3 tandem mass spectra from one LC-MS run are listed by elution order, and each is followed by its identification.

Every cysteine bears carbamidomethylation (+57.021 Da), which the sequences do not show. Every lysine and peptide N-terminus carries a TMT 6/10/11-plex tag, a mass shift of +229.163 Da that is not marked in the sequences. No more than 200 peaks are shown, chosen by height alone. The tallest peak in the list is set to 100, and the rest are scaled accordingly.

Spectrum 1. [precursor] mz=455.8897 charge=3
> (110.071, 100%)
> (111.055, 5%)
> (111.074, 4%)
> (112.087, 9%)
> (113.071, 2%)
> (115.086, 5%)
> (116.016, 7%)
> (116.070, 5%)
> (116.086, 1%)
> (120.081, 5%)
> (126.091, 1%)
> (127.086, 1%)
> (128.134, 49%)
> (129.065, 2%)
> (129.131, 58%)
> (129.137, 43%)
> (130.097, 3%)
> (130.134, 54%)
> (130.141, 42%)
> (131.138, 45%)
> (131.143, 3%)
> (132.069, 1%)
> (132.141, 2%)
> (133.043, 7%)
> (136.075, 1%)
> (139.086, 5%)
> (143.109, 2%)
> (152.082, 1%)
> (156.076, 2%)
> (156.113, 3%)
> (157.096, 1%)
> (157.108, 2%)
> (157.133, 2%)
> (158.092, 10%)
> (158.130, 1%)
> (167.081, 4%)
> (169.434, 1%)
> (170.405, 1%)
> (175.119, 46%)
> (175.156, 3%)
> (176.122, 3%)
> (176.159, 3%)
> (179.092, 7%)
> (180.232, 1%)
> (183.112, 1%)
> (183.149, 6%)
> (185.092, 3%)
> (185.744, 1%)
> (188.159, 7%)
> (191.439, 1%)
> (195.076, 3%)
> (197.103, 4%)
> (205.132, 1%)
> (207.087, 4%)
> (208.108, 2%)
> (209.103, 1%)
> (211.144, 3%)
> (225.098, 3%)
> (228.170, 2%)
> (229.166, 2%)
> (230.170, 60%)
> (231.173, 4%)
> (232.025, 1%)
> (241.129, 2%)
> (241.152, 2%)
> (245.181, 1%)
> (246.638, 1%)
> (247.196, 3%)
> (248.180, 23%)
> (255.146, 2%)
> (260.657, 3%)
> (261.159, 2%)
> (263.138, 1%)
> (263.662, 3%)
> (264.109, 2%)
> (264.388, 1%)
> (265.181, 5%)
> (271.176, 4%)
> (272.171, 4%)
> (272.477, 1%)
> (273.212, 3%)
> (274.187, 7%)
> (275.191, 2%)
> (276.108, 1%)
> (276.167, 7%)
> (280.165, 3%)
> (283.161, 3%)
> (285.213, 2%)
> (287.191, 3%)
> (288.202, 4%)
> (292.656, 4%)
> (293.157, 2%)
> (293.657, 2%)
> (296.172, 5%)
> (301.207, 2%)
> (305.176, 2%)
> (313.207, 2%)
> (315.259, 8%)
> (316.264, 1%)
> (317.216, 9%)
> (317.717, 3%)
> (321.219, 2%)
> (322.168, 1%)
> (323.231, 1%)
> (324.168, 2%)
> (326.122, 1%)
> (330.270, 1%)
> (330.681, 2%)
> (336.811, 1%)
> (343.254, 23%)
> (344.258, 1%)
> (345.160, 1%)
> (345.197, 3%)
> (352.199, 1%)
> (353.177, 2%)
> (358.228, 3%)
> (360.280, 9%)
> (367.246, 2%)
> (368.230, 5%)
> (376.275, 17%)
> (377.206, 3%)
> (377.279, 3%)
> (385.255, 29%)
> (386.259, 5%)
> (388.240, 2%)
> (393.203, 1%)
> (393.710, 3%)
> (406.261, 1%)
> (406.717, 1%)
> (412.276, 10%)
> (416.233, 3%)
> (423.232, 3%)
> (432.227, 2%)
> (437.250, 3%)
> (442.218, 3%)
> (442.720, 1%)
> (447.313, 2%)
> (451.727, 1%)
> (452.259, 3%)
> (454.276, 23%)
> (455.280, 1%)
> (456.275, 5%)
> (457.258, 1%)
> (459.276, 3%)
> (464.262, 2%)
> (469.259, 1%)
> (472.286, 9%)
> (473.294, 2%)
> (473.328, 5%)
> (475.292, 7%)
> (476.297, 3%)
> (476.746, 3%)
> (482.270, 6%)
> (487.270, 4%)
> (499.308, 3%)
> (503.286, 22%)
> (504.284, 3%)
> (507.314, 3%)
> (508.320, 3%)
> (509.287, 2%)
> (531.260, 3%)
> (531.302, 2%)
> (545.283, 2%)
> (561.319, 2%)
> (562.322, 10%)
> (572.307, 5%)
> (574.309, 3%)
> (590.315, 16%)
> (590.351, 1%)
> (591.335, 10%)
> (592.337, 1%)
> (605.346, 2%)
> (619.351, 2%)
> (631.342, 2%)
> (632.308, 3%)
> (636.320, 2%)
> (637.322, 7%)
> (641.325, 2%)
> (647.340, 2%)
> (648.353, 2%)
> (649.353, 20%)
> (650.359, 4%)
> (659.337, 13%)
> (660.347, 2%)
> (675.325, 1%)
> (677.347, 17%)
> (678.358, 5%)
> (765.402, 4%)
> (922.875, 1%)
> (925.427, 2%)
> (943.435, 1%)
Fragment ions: {"110.07": "immonium H", "230.17": "tag ion", "129.13": "tag reporter", "130.13": "tag reporter", "128.13": "tag reporter", "175.12": "y1", "131.14": "tag reporter", "129.14": "tag reporter", "130.14": "tag reporter", "385.26": "y3", "343.25": "b1", "454.28": "y4-H3PO4", "503.29": "b2", "649.35": "a4", "677.35": "b4", "590.32": "b3", "659.34": "b4-H2O", "562.32": "a3", "158.09": "y1-NH3", "591.34": "y5-H3PO4", "112.09": "immonium R-NH3", "315.26": "a1", "475.29": "a2", "133.04": "immonium C(cam)", "183.15": "int. PL-CO", "368.23": "y3-NH3", "572.31": "b3-H2O", "296.17": "y5-H3PO4^2", "386.26": "y3 M+1", "111.07": "immonium H M+1", "271.18": "y2-NH3", "288.20": "y2", "207.09": "int. SH-H2O", "231.17": "tag ion M+1", "765.40": "y7-H3PO4", "650.36": "a4 M+1", "197.10": "int. SH-CO", "442.22": "b6-H3PO4^2", "225.10": "int. SH", "423.23": "precursor-H3PO4^3", "211.14": "int. PL", "476.30": "a2 M+1", "176.12": "y1 M+1", "131.14": "tag reporter", "132.14": "tag reporter M+1", "367.25": "y3-H2O", "157.11": "y1-H2O", "925.43": "y8-H3PO4", "592.34": "y5-H3PO4 M+1", "455.28": "y4-H3PO4 M+1", "344.26": "b1 M+1", "345.16": "y5^2", "316.26": "a1 M+1", "442.72": "b6-H3PO4^2 M+1"}
Candidate sequences:
1. LCSSHS[Phospho]PLR 0.98
Mods: phosphorylation on S6; Bond coverage: 7 of 8; Stretches of unproven order: H5-S6

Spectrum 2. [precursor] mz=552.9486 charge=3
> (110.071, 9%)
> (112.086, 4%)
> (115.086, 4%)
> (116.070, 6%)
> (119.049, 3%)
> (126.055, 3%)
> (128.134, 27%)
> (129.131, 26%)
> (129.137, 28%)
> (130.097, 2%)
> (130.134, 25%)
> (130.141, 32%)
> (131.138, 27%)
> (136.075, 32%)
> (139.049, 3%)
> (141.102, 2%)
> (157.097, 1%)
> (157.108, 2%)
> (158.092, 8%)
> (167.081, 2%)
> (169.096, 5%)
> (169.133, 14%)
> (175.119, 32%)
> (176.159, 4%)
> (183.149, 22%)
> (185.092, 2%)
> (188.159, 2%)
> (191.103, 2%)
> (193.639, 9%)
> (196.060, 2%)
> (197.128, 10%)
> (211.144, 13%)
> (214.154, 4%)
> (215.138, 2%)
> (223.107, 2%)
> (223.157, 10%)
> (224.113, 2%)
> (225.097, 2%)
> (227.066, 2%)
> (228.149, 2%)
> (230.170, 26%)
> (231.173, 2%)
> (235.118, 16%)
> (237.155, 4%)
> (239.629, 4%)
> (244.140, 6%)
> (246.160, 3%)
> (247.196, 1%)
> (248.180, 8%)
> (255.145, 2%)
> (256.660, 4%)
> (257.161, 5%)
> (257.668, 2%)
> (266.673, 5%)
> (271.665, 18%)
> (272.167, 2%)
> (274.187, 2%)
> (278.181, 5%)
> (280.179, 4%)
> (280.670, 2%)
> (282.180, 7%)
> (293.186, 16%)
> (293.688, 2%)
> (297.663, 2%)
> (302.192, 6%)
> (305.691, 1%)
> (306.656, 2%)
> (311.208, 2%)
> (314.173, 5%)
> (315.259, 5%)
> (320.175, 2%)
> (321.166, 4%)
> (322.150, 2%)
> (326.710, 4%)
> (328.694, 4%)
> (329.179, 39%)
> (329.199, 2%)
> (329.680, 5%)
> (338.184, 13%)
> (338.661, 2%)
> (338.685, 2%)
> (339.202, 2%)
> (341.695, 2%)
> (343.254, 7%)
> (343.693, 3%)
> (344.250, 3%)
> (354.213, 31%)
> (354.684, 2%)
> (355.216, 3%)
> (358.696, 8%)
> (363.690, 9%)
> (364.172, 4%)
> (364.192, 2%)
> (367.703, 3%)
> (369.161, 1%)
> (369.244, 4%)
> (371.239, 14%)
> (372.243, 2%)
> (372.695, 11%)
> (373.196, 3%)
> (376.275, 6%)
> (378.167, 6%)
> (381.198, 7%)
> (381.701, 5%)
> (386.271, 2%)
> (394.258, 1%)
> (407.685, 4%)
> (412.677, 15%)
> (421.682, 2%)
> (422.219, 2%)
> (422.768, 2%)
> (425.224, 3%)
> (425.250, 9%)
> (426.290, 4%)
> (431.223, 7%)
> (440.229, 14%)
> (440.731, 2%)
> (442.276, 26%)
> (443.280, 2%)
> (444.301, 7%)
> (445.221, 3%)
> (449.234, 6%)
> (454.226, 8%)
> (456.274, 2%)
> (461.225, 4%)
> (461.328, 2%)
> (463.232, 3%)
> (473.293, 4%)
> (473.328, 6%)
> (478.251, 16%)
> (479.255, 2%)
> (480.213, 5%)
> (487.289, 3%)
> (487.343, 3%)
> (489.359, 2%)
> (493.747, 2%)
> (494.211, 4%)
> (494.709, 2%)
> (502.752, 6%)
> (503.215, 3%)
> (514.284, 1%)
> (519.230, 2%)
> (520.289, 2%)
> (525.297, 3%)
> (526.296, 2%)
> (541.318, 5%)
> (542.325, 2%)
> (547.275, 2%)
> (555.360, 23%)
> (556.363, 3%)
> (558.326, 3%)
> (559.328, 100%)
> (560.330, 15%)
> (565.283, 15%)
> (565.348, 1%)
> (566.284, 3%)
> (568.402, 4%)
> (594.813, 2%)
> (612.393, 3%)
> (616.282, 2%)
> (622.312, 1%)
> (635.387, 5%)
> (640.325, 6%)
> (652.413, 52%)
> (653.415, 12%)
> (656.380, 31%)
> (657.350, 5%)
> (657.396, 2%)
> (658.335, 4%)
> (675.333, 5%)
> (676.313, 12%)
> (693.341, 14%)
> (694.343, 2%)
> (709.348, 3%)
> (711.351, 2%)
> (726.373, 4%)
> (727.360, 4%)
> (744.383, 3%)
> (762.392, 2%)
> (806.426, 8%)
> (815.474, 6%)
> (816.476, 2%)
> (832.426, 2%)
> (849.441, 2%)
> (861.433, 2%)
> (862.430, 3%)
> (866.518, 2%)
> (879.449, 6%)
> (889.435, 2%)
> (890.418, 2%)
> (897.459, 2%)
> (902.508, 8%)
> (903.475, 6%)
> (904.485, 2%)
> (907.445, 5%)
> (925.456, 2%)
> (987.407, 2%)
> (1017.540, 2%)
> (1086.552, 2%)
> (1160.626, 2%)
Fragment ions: {"652.41": "y6", "329.18": "b4-H3PO4^2", "130.14": "tag reporter", "136.08": "immonium Y", "175.12": "y1", "354.21": "y3-NH3", "129.14": "tag reporter", "128.13": "tag reporter", "131.14": "tag reporter", "129.13": "tag reporter", "442.28": "y4", "230.17": "tag ion", "130.13": "tag reporter", "555.36": "y5", "271.67": "b3-H3PO4^2", "412.68": "b5-H2O^2", "371.24": "y3", "653.42": "y6 M+1", "372.70": "b5-H3PO4^2", "193.64": "b1^2", "425.25": "y4-NH3", "902.51": "y8", "454.23": "b6-H3PO4^2", "158.09": "y1-NH3", "282.18": "int. PLA", "502.75": "b7-H3PO4^2", "378.17": "b4^2", "815.47": "y7", "329.68": "b4-H3PO4^2 M+1", "907.45": "b6-H3PO4", "257.16": "y2-NH3", "635.39": "y6-NH3", "657.35": "b4-H3PO4", "278.18": "y5^2", "494.21": "b6-H2O^2", "237.16": "b2^2", "112.09": "immonium R-NH3", "326.71": "y6^2", "744.38": "b5-H3PO4", "503.22": "b6^2", "556.36": "y5 M+1", "355.22": "y3-NH3 M+1", "373.20": "b5-H3PO4^2 M+1", "443.28": "y4 M+1", "547.28": "precursor-NH3^3", "421.68": "b5^2", "594.81": "b9-H3PO4^2", "1017.54": "y9", "231.17": "tag ion M+1", "386.27": "b1", "494.71": "b6-H2O^2 M+1", "456.27": "b2-NH3", "372.24": "y3 M+1", "816.48": "y7 M+1", "157.11": "y1-H2O", "228.15": "b2-H2O^2", "520.29": "precursor-H3PO4^3", "274.19": "y2", "1086.55": "y10-H3PO4", "272.17": "b3-H3PO4^2 M+1", "987.41": "b6-H2O", "369.16": "b4-H2O^2"}
Candidate sequences:
1. RSS[Phospho]DSYPLAPVR 0.95
2. RS[Phospho]SDSYPLAPVR 0.05
Same sequence; the site is what is uncertain.
Mods: phosphorylation on S3; Bond coverage: 11 of 11; Stretches of unproven order: none

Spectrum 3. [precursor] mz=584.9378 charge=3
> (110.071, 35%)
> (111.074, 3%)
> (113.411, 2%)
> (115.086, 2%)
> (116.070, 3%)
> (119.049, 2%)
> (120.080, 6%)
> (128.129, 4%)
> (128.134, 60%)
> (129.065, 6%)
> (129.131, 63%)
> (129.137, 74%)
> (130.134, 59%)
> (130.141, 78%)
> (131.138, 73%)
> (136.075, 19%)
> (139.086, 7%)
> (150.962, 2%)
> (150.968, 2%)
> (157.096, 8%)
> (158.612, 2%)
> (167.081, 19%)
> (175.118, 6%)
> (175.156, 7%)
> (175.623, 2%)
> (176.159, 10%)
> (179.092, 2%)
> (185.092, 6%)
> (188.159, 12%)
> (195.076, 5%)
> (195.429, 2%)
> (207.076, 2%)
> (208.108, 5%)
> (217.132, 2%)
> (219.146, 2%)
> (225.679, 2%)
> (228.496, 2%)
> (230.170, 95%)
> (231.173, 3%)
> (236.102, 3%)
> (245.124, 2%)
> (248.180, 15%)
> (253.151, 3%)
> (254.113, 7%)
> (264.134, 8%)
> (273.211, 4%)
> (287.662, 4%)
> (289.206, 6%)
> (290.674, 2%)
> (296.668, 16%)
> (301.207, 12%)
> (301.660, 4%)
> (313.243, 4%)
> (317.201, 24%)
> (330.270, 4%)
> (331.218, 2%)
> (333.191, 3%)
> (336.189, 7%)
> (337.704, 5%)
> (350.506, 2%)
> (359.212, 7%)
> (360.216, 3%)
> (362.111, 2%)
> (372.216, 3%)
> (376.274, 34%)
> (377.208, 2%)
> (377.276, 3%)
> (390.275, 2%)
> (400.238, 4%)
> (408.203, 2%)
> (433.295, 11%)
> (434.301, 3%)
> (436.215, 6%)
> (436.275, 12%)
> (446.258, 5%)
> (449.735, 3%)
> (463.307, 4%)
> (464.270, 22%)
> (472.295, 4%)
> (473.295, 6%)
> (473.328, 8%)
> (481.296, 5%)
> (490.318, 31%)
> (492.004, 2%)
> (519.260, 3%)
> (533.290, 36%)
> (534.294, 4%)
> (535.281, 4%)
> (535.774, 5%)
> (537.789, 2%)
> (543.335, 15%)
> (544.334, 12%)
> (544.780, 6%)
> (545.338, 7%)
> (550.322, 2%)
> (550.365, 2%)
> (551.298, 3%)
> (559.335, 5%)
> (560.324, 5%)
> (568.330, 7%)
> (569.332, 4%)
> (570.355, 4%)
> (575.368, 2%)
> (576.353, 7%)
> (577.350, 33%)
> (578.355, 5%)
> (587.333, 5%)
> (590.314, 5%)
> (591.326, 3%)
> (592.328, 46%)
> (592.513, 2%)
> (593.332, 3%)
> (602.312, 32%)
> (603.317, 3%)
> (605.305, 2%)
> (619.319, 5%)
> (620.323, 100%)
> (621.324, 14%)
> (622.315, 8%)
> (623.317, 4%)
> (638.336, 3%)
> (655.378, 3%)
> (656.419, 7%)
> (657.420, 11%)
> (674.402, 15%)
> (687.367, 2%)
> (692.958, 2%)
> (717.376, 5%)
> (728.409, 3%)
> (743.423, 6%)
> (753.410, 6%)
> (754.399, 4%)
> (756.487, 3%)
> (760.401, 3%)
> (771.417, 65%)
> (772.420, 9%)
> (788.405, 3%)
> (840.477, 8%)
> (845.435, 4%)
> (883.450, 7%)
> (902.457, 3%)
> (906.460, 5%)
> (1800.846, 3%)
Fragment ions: {"620.32": "b4-H3PO4", "230.17": "tag ion", "130.14": "tag reporter", "129.14": "tag reporter", "131.14": "tag reporter", "129.13": "tag reporter", "128.13": "tag reporter", "130.13": "tag reporter", "533.29": "b3-H2O", "376.27": "y1", "577.35": "y3", "490.32": "y2", "317.20": "b1", "464.27": "b2", "674.40": "y4", "621.32": "b4-H3PO4 M+1", "436.28": "a2", "840.48": "y6-H3PO4", "289.21": "a1", "120.08": "immonium F", "743.42": "y5-H3PO4", "473.30": "y2-NH3", "578.36": "y3 M+1", "717.38": "b5-H3PO4", "559.34": "y3-H2O", "446.26": "b2-H2O", "337.70": "y4^2", "560.32": "y3-NH3", "534.29": "b3-H2O M+1", "128.13": "tag reporter", "231.17": "tag ion M+1", "372.22": "y5-H3PO4^2", "377.28": "y1 M+1", "551.30": "b3", "362.11": "int. S[Phospho]PP"}
Candidate sequences:
1. SFSS[Phospho]PPS[Phospho]PSNK 0.95
Mods: phosphorylation on S4 and phosphorylation on S7; Bond coverage: 7 of 10; Stretches of unproven order: S4-S7

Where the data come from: This sample is of Homo sapiens origin. Recorded for this sample: strain: KKU-213; material: biliary tract cancer cells; extract: IMAC phosphopeptide enrichment. Protease for the digest: trypsin. The peptides were measured on Q Exactive.